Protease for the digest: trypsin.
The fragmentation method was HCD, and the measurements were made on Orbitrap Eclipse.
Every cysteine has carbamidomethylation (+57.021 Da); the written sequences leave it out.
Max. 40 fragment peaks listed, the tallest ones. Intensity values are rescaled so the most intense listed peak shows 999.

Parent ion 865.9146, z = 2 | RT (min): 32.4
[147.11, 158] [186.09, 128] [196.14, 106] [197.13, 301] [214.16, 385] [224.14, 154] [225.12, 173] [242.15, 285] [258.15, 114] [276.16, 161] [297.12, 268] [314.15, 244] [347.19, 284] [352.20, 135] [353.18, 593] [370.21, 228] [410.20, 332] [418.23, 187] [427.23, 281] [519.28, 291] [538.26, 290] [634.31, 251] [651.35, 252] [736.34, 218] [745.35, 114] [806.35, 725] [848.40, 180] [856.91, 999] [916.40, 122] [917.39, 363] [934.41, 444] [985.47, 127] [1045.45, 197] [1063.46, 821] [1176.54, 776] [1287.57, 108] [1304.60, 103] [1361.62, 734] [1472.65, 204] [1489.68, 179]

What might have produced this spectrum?
1. QLQGQLEQGDDTAAEK - almost certain

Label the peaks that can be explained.
147.11  y1
276.16  y2
347.19  y3
418.23  y4
519.28  y5
634.31  y6
806.35  y8
934.41  y9
1063.46  y10
1176.54  y11
1304.60  y12
1361.62  y13
1489.68  y14
745.35  y14 2+
242.15  b2
370.21  b3
427.23  b4
258.15  y2-H2O
916.40  y9-H2O
917.39  y9-NH3
1045.45  y10-H2O
1287.57  y12-NH3
1472.65  y14-NH3
736.34  y14-H2O 2+
224.14  b2-H2O
225.12  b2-NH3
352.20  b3-H2O
353.18  b3-NH3
410.20  b4-NH3
538.26  b5-NH3
651.35  b6-NH3
214.16  a2
856.91  precursor-H2O 2+
186.09  internal-QG
314.15  internal-QGQ

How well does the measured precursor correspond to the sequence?
The mass error is +1.6 ppm, as the calculated m/z is 865.9132.

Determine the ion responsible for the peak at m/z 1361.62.
The ion at m/z 1361.62 is y13, corresponding to the last 13 residues (GQLEQGDDTAAEK), charge 1+.